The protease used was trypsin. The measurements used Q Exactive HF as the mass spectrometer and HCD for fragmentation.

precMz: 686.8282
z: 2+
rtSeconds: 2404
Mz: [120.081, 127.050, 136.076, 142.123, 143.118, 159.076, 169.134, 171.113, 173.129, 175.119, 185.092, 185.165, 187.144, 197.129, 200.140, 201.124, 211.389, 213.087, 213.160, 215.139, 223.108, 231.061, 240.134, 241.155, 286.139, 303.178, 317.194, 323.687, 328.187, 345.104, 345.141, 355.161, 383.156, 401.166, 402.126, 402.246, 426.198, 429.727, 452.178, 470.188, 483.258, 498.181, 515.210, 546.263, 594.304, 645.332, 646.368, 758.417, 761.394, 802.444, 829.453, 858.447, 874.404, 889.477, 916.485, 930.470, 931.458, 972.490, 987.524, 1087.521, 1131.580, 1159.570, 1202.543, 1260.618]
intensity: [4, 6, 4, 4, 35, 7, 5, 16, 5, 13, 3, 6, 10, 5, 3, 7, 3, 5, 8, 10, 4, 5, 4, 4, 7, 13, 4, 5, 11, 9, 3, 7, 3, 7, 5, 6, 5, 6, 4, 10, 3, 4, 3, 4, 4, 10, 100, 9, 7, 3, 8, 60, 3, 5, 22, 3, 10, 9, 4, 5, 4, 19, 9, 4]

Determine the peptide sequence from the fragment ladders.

From precursor m/z 686.8282 and charge 2+, the neutral mass comes to 1371.642 Da.

y series (read from the C-terminus; start 19.018, water plus a proton):
y1 175.119: +156.101 = R
y2 303.178: +128.059 = Q
y3 402.246: +99.068 = V
y5 646.368: +244.122 = maybe F + P, or L/I + M; order not shown
y6 761.394: +115.026 = D
y7 858.447: +97.053 = P
y8 972.490: +114.043 = N
y9 1087.521: +115.031 = D
y10 1202.543: +115.022 = D
Step from the final y ion to the whole peptide (MH+): 170.11 = maybe A + V, or G + L/I; order not shown

b ions, from the N-terminus, starting at a proton (1.007):
b2 171.113: +170.106 = maybe A + V, or G + L/I; order not shown
b3 286.139: +115.026 = D
b4 401.166: +115.027 = D
b5 515.210: +114.044 = N

Reading, N- to C-terminus: [170.106 Da]DDNPD[244.122 Da]VQR (unresolved stretches are given as masses).

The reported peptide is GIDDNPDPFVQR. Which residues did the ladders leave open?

GI weighs 170.106, for the gap of 170.106.
PF weighs 244.121, for the gap of 244.122.
Its calculated mass is 1371.642 Da, and the precursor gives 1371.642.

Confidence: secure, 99%
Assigned peaks:
175.12 → y1
303.18 → y2
402.25 → y3
646.37 → y5
761.39 → y6
858.45 → y7
429.73 → y7++
972.49 → y8
1087.52 → y9
1202.54 → y10
171.11 → b2
286.14 → b3
401.17 → b4
515.21 → b5
383.16 → b4-H2O
498.18 → b5-NH3
143.12 → a2
185.09 → internal PD-CO
213.09 → internal PD
231.06 → internal DD
345.10 → internal DDN
120.08 → imm F